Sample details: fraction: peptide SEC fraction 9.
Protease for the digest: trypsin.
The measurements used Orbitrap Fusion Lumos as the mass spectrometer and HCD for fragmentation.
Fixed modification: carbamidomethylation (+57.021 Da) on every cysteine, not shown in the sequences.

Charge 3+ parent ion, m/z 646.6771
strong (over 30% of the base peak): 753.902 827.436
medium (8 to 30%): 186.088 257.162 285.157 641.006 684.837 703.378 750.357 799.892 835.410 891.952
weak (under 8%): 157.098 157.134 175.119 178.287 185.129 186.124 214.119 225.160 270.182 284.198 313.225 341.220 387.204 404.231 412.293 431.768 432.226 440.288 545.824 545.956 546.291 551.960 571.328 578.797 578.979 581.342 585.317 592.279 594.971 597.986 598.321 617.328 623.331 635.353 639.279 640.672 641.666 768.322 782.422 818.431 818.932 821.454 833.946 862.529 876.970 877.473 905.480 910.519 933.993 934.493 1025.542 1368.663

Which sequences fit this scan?
AGGVFTDEAIDAYIALRR
Conf.: 99%
Next best: nothing close

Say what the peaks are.
175.119 → y1
862.529 → y7
431.768 → y7++
545.824 → y9++
581.342 → y10++
703.378 → y12++
753.902 → y13++
827.436 → y14++
876.970 → y15++
905.480 → y16++
933.993 → y17++
186.088 → b3
285.157 → b4
432.226 → b5
818.431 → y14-H2O++
257.162 → a4
404.231 → a5
640.672 → precursor-H2O+++
641.006 → precursor-NH3+++
157.134 → AI-CO internal
185.129 → AI internal
214.119 → GGV internal
818.932 → y14-H2O++ 13C
877.473 → y15++ 13C
Likely also present: GVLAVMPDMDKFPYTVR (3+), giving b2 157.098, b3 270.182, b4 341.220, b5 440.288, b6 571.328, y5 635.353, y6 782.422, y7 910.519, y8 1025.542, y11 1368.663